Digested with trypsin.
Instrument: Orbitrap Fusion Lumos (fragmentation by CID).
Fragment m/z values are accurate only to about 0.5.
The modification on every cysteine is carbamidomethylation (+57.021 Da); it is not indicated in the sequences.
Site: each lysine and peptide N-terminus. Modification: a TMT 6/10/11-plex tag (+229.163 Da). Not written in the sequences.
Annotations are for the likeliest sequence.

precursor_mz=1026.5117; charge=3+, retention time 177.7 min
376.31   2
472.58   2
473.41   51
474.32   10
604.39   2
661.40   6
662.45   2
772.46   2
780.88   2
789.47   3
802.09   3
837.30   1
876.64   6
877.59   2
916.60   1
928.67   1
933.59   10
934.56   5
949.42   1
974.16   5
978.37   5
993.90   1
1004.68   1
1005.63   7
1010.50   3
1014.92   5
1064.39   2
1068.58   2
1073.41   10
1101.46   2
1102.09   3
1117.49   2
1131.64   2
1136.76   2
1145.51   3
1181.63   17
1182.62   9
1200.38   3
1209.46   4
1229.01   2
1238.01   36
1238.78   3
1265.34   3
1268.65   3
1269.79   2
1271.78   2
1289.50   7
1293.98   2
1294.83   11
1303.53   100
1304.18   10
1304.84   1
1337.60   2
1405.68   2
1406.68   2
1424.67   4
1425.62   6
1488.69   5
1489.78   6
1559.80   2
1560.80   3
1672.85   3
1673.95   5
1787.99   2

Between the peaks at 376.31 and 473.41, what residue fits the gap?
The gap equals 97.10 and corresponds to proline (P), which has a residue mass of 97.05.

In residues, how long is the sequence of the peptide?
The peptide is 24 residues long.

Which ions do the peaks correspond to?
376.31 y1; 473.41 y2; 474.32 y2 isotope; 604.39 y3; 661.40 y4; 662.45 y4 isotope; 789.47 y5; 876.64 y6; 877.59 y6 isotope; 933.59 y7; 934.56 y7 isotope; 974.16 b15 2+; 1005.63 y17 2+; 1068.58 b7; 1073.41 b17 2+; 1181.63 b8; 1182.62 b8 isotope; 1238.01 b21 2+; 1268.65 b9; 1269.79 b9 isotope; 1303.53 b22 2+; 1488.69 b11; 1559.80 b12; 1672.85 b13

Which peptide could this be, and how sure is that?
{"SQM[+15.9949]ESM[+15.9949]LISGYALNCVVGSQGMPK": "99%"}